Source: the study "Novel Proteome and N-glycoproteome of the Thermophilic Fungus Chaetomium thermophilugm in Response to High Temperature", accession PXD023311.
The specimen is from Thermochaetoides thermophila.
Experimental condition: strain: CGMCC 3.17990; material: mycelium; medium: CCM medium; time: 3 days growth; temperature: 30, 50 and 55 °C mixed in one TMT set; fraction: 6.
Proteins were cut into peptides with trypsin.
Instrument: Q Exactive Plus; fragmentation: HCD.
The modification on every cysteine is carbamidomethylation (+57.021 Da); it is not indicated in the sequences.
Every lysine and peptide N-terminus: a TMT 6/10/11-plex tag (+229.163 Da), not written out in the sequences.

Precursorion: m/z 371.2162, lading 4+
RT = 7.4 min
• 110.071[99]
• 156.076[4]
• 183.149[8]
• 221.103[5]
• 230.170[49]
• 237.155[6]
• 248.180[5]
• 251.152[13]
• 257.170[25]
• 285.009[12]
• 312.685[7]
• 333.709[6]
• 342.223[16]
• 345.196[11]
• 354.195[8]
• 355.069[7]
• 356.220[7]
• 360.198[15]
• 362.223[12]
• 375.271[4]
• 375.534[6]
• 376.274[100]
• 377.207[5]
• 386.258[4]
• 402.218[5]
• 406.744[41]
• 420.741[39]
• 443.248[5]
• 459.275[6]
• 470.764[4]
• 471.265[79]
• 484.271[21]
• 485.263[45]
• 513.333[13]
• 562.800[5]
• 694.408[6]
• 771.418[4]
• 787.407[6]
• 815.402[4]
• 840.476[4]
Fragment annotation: 376.27 = y1, 513.33 = y2, 257.17 = y2++, 771.42 = y4, 345.20 = b1, 251.15 = b2++, 356.22 = b4++, 840.48 = b5, 420.74 = b5++, 485.26 = b6++, 312.69 = y3-H2O++, 377.21 = y4-H2O++, 484.27 = b2-NH3, 694.41 = b4-NH3, 110.07 = Imm-H, 230.17 = cleaved tag
Candidates, best first:
1) DRPIEEHK, 99%
Elemental formula: C59[13C]8H110N16[15N]2O19
Theoretical neutral mass: 1480.8404 Da
Backbone bonds with an ion: 6 of 7